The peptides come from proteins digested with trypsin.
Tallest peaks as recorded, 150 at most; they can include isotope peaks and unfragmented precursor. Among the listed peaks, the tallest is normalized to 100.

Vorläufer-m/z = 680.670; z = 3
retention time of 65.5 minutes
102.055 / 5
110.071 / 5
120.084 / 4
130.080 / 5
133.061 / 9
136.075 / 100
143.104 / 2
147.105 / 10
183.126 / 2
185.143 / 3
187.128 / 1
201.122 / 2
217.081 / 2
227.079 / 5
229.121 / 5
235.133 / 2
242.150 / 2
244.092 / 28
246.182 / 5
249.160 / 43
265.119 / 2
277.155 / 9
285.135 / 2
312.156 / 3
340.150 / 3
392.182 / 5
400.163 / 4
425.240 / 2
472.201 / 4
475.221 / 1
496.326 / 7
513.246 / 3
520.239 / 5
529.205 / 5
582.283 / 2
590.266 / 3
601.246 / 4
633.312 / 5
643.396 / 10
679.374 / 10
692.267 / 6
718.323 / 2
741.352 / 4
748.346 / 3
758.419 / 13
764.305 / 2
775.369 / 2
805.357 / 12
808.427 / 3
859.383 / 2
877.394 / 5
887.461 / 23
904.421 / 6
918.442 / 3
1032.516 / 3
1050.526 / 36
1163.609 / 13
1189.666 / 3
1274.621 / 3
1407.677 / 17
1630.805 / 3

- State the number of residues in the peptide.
  Length: 16 residues.

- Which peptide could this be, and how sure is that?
  1) YLDQIDELYEDFHIVK, near certain

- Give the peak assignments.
  m/z 102.055: Imm-E
m/z 110.071: Imm-H
m/z 136.075: Imm-Y
m/z 242.150: internal QI
m/z 244.092: internal DQ
m/z 246.182: y2
m/z 249.160: a2
m/z 277.155: b2
m/z 285.135: internal FH
m/z 392.182: b3
m/z 400.163: internal DFH
m/z 472.201: internal DQID
m/z 496.326: y4
m/z 513.246: internal DFHI
m/z 520.239: b4
m/z 529.205: internal EDFH
m/z 643.396: y5
m/z 748.346: b6
m/z 758.419: y6
m/z 859.383: b7-18
m/z 877.394: b7
m/z 887.461: y7
m/z 1032.516: y8-18
m/z 1050.526: y8
m/z 1163.609: y9
m/z 1407.677: y11
m/z 1630.805: y13-18

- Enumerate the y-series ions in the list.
  y2, y4, y5, y6, y7, y8, y9 and y11.

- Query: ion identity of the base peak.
  The signal at m/z 136.075 corresponds to Imm-Y, namely the immonium ion of tyrosine.